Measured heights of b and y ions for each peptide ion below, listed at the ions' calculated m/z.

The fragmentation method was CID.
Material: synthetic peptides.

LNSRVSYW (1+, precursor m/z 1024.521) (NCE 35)
315.166 (2) <b3>
368.160 (7) <y2>
455.193 (2) <y3>
471.267 (59) <b4>
554.261 (5) <y4>
570.336 (16) <b5>
657.368 (22) <b6>
710.362 (9) <y5>
797.394 (34) <y6>
820.431 (100) <b7>
911.437 (7) <y7>

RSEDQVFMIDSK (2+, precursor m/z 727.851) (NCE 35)
234.145 (28) <y2>
244.140 (1) <b2>
349.172 (15) <y3>
358.172 (1) <b6++>
373.183 (6) <b3>
420.220 (1) <y7++>
431.706 (3) <b7++>
462.256 (12) <y4>
484.250 (1) <y8++>
488.210 (52) <b4>
497.227 (2) <b8++>
553.769 (2) <b9++>
593.296 (18) <y5>
606.284 (1) <y10++>
611.282 (1) <b10++>
616.269 (7) <b5>
649.800 (1) <y11++>
654.798 (2) <b11++>
715.337 (27) <b6>
740.365 (12) <y6>
839.433 (3) <y7>
862.405 (33) <b7>
967.492 (28) <y8>
993.446 (42) <b8>
1082.519 (4) <y9>
1106.530 (40) <b9>
1211.561 (1) <y10>
1221.557 (100) <b10>
1298.593 (4) <y11>
1308.589 (12) <b11>

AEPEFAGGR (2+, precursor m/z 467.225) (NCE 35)
175.119 (1) <y1>
201.087 (5) <b2>
232.140 (1) <y2>
254.137 (1) <y5++>
289.162 (1) <y3>
298.140 (1) <b3>
318.659 (1) <y6++>
360.199 (1) <y4>
367.185 (100) <y7++>
427.182 (1) <b4>
431.706 (1) <y8++>
507.267 (1) <y5>
574.251 (1) <b5>
636.310 (1) <y6>
645.288 (1) <b6>
702.309 (1) <b7>
733.363 (19) <y7>
759.331 (1) <b8>
862.405 (1) <y8>

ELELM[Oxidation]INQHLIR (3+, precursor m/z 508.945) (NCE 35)
175.119 (1) <y1>
201.147 (1) <y3++>
243.134 (2) <b2>
269.677 (1) <y4++>
288.203 (1) <y2>
333.706 (3) <y5++>
372.177 (2) <b3>
390.727 (61) <y6++>
401.287 (2) <y3>
447.269 (100) <y7++>
485.261 (1) <b4>
520.787 (63) <y8++>
538.346 (1) <y4>
562.774 (1) <b9++>
577.329 (72) <y9++>
619.316 (1) <b10++>
641.850 (29) <y10++>
666.405 (1) <y5>
698.392 (1) <y11++>
745.380 (1) <b6>
780.448 (1) <y6>
859.423 (1) <b7>
893.532 (1) <y7>
1040.567 (1) <y8>